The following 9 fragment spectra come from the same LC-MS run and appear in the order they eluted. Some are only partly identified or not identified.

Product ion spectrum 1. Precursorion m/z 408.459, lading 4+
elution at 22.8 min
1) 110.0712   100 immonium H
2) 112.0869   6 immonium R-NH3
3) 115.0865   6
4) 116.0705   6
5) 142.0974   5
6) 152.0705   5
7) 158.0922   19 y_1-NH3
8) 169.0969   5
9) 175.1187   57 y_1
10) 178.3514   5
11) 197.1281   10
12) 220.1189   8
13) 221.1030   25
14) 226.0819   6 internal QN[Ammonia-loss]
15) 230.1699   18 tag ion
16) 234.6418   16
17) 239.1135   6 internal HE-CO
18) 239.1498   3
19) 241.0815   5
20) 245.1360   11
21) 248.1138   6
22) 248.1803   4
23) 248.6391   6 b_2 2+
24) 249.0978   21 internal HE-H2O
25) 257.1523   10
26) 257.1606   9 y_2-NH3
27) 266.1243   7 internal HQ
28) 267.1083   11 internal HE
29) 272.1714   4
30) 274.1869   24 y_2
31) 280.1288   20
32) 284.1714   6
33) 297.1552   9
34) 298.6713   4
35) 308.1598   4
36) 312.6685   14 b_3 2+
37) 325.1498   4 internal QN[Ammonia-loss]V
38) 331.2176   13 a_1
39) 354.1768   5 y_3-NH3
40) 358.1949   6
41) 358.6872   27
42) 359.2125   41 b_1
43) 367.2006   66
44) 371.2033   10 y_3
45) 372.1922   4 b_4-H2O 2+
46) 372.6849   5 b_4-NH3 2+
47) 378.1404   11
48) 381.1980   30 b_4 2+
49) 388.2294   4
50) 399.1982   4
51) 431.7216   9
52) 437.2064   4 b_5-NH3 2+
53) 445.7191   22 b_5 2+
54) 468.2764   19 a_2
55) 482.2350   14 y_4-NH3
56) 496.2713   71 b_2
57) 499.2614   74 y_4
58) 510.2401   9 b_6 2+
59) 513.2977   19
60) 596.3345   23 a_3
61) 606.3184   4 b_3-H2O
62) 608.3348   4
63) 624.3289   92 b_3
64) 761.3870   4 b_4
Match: [TMT6plex]-EHQHEEIQN[Ammonia-loss]VR
Match probability: 70%
Not ruled out: n/a
Neutral mass: 1629.807 Da

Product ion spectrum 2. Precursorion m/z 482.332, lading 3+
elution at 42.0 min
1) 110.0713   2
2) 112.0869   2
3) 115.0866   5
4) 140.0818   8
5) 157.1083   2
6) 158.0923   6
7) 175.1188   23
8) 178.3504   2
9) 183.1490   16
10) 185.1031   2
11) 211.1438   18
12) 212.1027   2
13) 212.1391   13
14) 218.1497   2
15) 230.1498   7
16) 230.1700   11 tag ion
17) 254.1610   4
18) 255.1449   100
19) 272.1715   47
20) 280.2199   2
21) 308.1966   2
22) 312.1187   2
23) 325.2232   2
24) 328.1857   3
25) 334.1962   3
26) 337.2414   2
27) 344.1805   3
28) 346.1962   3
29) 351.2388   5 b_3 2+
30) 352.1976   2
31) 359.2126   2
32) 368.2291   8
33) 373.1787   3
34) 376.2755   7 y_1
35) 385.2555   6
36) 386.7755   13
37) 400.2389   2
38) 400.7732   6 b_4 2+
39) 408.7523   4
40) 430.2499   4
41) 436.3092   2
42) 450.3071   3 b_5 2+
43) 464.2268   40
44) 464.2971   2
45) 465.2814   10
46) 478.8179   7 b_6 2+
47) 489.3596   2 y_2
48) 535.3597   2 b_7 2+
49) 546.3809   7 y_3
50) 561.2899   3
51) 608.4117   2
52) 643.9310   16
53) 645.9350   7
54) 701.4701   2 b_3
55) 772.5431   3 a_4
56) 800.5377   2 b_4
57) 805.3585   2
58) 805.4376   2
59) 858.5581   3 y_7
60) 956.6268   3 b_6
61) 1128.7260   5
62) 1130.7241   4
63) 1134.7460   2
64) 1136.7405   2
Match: [TMT6plex]-K[TMT6plex]GGVVGIK[TMT6plex]
Match probability: 85%
Not ruled out: n/a
Mods: a TMT 6/10/11-plex tag on the N-terminus, a TMT 6/10/11-plex tag on K1 and a TMT 6/10/11-plex tag on K8
Formula: C58[13C]12H124N13[15N]3O15
Theoretical neutral mass: 1443.9746 Da
Neutral mass: 1443.974 Da

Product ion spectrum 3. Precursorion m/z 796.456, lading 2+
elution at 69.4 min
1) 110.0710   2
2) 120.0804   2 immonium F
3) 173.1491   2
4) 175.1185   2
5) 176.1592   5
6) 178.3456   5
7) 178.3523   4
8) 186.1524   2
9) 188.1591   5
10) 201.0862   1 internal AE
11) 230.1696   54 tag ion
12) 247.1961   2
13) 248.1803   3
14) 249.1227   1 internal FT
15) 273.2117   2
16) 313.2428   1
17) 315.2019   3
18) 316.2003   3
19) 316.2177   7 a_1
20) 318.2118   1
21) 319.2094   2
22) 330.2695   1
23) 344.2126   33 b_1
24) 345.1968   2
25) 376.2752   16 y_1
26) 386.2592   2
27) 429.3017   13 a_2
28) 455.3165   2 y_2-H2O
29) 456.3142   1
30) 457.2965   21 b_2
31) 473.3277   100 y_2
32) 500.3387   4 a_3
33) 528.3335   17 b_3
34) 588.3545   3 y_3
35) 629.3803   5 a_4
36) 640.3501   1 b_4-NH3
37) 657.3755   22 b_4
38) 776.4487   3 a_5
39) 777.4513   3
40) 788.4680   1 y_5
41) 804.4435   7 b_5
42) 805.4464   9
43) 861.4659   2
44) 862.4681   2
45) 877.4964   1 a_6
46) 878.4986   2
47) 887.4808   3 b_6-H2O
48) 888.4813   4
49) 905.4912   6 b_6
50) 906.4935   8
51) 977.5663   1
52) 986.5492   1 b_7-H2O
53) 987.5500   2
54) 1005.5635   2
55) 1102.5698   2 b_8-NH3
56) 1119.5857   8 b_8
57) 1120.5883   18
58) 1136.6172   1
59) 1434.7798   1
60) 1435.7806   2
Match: [TMT6plex]-NLAEFTVDPK[TMT6plex]
Match probability: 99%
Not ruled out: n/a
Mods: a TMT 6/10/11-plex tag on the N-terminus and a TMT 6/10/11-plex tag on K10
Formula: C67[13C]8H120N14[15N]2O21
Theoretical neutral mass: 1590.9023 Da
Neutral mass: 1590.897 Da

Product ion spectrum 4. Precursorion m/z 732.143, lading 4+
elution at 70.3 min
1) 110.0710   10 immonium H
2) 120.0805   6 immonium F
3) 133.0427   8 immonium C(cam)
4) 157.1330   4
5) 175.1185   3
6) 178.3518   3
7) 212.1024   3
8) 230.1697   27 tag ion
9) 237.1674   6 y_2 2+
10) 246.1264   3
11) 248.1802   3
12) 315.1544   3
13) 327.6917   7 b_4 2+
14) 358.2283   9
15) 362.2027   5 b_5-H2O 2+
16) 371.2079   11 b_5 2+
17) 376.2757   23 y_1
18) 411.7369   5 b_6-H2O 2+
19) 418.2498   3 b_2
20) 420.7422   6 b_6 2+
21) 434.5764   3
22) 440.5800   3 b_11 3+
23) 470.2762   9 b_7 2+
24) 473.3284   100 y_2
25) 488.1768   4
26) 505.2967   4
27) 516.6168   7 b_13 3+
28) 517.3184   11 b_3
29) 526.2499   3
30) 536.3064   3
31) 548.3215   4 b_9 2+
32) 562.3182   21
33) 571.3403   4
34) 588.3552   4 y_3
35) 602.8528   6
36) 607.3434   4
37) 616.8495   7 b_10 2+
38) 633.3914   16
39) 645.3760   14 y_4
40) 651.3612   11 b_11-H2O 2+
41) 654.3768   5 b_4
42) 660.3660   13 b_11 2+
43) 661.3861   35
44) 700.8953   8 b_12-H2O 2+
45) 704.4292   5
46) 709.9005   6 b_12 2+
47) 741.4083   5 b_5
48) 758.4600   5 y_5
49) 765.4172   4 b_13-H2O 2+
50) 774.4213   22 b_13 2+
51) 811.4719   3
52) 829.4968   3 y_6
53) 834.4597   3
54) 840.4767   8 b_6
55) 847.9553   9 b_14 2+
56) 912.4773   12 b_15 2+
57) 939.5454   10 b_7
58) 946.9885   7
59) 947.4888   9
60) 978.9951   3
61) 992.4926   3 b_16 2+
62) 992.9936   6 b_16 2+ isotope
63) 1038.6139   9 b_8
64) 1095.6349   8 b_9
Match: [TMT6plex]-TSVHSVVVGHSVEFEC[Carbamidomethyl]LALGDPK[TMT6plex]
Match probability: 99%
Not ruled out: n/a
Mods: a TMT 6/10/11-plex tag on the N-terminus, carbamidomethylation on C16 and a TMT 6/10/11-plex tag on K23
Formula: C124[13C]8H211N31[15N]2O39S
Theoretical neutral mass: 2924.5472 Da
Neutral mass: 2924.543 Da

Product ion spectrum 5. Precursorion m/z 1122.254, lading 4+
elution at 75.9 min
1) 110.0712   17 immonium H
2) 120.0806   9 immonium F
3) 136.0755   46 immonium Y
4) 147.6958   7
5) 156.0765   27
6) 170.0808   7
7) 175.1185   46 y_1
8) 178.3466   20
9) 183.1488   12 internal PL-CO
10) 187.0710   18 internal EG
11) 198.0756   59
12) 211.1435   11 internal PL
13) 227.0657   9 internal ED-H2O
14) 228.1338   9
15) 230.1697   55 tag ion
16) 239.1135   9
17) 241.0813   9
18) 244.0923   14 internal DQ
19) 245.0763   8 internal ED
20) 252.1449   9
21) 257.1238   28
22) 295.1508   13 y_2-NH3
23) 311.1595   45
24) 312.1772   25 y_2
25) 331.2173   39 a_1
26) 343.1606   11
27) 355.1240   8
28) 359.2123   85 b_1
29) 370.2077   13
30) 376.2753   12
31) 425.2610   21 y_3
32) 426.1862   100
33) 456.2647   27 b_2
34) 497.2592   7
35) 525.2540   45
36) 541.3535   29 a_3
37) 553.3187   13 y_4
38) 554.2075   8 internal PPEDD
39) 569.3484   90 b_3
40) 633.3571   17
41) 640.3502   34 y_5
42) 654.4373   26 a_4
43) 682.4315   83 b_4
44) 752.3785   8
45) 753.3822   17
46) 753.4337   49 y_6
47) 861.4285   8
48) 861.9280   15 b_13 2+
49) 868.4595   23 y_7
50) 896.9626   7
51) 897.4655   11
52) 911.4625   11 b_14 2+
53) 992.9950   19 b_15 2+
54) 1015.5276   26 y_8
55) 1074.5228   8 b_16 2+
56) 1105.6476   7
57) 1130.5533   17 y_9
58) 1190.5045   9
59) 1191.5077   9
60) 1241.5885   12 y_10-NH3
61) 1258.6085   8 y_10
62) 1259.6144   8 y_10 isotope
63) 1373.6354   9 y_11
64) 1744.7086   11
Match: [TMT6plex]-EPLLPPEDDTRDN[Deamidated]VYYYDEEGGGEEDQDFDLSQLHR
Match probability: 85%
Not ruled out: n/a
Mods: a TMT 6/10/11-plex tag on the N-terminus and deamidation on N13
Formula: C191[13C]4H282N47[15N]O74
Theoretical neutral mass: 4484.9883 Da
Neutral mass: 4484.987 Da

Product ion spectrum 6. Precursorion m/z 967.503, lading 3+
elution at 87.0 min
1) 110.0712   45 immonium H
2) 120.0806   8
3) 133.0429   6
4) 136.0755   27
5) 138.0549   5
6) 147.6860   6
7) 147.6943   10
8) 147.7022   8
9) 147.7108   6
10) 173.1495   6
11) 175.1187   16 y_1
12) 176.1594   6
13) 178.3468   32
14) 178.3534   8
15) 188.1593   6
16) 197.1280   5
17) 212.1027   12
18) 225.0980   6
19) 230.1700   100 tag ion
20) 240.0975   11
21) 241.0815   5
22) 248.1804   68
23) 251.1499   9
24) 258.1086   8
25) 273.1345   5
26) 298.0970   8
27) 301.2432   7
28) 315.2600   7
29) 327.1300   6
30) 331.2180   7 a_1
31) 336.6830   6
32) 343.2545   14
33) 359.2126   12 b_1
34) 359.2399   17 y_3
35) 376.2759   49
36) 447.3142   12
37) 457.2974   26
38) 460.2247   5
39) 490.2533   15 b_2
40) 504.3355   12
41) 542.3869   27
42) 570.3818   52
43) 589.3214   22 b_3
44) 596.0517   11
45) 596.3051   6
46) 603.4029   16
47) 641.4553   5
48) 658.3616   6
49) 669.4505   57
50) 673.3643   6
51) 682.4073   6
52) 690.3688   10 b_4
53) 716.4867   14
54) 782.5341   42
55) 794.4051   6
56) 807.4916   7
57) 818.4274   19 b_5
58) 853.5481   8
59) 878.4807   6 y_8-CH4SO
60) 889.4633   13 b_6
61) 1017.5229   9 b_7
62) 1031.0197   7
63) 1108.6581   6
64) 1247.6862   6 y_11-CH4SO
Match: [TMT6plex]-EMVTQAQQEITVQQLM[Oxidation]AHLDAIR picked at isotope +2
Match probability: 75%
Not ruled out: n/a
Neutral mass: 2899.487 Da (M+2 peak)

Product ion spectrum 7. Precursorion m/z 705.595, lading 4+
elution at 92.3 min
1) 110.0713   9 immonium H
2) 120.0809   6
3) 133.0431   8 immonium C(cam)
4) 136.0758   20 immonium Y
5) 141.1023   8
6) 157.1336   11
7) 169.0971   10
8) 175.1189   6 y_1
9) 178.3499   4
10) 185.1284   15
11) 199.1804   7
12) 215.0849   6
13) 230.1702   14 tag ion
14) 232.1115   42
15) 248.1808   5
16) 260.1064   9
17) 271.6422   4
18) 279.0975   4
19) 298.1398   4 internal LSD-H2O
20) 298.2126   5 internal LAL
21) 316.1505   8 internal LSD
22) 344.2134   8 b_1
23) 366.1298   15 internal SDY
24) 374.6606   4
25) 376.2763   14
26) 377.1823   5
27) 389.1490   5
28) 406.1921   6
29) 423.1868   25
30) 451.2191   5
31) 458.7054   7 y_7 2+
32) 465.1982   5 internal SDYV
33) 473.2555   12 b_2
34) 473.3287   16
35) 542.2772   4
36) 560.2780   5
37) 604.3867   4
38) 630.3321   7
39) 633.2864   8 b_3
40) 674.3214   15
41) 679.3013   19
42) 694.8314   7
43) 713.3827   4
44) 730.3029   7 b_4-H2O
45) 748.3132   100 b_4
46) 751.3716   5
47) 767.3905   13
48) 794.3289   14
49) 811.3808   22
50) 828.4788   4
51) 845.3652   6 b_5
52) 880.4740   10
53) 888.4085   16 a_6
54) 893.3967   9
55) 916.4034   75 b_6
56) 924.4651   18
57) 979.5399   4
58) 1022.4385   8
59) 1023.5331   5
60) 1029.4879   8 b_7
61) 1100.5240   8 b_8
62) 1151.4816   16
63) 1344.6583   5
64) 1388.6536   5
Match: [TMT6plex]-NEC[Carbamidomethyl]DPALALLSDYVLH[Carbamidomethyl]NSNTMR
Match probability: 35%
Not ruled out: n/a
Neutral mass: 2818.351 Da

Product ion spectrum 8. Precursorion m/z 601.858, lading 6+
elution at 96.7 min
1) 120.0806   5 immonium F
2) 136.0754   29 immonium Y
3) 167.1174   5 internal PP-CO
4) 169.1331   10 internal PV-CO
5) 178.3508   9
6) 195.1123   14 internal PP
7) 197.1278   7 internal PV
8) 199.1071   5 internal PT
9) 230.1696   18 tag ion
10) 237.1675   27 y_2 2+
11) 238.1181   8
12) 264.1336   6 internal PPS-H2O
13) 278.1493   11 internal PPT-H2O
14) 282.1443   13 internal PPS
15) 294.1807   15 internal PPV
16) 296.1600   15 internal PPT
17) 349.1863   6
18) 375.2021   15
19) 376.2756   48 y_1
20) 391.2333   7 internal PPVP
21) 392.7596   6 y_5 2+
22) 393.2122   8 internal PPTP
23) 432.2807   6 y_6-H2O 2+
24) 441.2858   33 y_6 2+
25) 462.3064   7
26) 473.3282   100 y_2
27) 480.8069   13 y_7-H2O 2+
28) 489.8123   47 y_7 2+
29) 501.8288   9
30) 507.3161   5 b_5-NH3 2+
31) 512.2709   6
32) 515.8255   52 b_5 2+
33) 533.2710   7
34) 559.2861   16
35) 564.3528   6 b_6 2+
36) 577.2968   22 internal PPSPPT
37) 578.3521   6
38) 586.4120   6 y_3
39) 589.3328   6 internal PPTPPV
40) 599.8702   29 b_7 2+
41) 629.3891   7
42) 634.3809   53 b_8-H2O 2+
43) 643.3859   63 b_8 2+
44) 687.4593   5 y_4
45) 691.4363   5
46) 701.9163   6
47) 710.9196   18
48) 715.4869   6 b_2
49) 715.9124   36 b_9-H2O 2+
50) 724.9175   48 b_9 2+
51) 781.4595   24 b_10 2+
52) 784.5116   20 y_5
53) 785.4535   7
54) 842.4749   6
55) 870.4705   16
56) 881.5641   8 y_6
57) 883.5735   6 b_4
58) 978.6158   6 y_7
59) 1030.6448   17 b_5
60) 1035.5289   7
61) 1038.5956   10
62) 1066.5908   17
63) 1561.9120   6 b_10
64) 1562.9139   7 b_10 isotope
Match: [TMT6plex]-K[TMT6plex]QPAFPASYIPPSPPTPPVPVPPPTLPK[TMT6plex] picked at isotope +1
Match probability: 99%
Not ruled out: n/a
Mods: a TMT 6/10/11-plex tag on the N-terminus, a TMT 6/10/11-plex tag on K1 and a TMT 6/10/11-plex tag on K28
Formula: C166[13C]12H277N34[15N]3O41
Theoretical neutral mass: 3604.1041 Da
Neutral mass: 3605.104 Da (M+1 peak)

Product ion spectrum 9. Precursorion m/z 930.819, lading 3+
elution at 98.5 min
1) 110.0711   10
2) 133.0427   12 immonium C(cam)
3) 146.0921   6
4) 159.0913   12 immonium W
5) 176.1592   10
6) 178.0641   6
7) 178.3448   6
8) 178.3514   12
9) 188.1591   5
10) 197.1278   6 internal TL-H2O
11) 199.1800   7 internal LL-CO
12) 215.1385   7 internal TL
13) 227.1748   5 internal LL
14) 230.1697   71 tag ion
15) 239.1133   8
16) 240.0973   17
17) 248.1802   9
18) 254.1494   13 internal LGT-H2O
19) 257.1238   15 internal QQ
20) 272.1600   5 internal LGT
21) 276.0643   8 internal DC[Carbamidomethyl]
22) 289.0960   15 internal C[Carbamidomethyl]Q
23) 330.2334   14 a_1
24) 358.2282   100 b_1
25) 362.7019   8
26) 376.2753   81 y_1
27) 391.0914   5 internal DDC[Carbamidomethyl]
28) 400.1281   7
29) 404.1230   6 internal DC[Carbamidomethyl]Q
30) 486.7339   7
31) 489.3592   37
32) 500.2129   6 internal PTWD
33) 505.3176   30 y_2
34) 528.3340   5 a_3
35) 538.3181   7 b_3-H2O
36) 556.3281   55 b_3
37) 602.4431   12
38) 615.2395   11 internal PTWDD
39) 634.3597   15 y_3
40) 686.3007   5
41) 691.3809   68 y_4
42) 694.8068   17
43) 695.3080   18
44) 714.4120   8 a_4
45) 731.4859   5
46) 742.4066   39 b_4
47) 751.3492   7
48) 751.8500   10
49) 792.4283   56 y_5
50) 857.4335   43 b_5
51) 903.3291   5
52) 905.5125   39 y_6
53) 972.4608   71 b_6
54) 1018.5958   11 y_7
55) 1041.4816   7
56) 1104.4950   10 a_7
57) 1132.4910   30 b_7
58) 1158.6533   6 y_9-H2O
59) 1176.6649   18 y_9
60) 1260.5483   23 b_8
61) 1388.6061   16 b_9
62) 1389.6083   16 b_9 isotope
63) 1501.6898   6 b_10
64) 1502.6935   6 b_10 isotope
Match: [TMT6plex]-QPTWDDC[Carbamidomethyl]QQLLGTLLTGEEK[TMT6plex]
Match probability: 99%
Not ruled out: n/a
Mods: a TMT 6/10/11-plex tag on the N-terminus, carbamidomethylation on C7 and a TMT 6/10/11-plex tag on K20
Formula: C116[13C]8H198N28[15N]2O40S
Theoretical neutral mass: 2789.4311 Da
Neutral mass: 2789.435 Da

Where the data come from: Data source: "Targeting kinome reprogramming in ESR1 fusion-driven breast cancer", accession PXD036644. Species in the dataset: Homo sapiens and Mus musculus. Recorded for this sample: material: patient-derived xenograft tumor; clinical group: ER-positive breast cancer; fraction: 04. The sample was digested using trypsin. For these measurements the instrument was LTQ Orbitrap and fragmentation was done by HCD.